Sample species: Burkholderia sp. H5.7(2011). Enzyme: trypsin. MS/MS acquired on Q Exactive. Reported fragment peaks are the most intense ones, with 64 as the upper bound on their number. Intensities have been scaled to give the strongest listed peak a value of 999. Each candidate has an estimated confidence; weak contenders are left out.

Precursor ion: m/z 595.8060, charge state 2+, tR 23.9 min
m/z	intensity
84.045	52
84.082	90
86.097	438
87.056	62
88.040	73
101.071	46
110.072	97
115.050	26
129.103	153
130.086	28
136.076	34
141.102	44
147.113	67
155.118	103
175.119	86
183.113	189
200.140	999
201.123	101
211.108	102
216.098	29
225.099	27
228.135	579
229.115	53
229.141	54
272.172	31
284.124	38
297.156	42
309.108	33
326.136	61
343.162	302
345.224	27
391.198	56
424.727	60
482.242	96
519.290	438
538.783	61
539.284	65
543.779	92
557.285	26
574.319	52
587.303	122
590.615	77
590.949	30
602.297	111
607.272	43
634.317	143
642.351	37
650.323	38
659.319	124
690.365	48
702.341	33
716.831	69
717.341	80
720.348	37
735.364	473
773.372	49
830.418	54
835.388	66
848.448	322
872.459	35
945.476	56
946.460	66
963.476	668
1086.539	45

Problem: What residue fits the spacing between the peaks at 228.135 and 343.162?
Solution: For a gap of 115.027, the match is aspartate (D), with residue mass 115.027.

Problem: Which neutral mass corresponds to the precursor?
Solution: First m/z − 1.00728, then × 2: 1189.597 Da.

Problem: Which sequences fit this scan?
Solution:
1) NLDITDTRDK - confident

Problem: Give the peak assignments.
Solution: 200.140 [a2], 963.476 [y8], 228.135 [b2], 735.364 [y6], 519.290 [y4], 86.097 [L/I immonium], 848.448 [y7], 343.162 [b3], 129.103 [y1-H2O], 634.317 [y5], 211.108 [b2-NH3], 482.242 [y8(2+)], 84.082 [K-NH3 immonium], 88.040 [D immonium], 147.113 [y1], 539.284 [b5-H2O], 87.056 [a1], 538.783 [y9(2+)], 326.136 [b3-NH3], 424.727 [y7(2+)], 773.372 [b7], 130.086 [y1-NH3]

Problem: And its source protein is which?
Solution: Argininosuccinate synthase (argG, A0AA88Z341, Burkholderia cepacia), residues 409 to 418; number of other genes with the same peptide: 1.

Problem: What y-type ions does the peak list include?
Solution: y1, y4, y5, y6, y7, y8 and y9.

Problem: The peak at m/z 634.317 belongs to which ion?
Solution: That peak, m/z 634.317, is y5: the last 5 residues (DTRDK), charge 1+.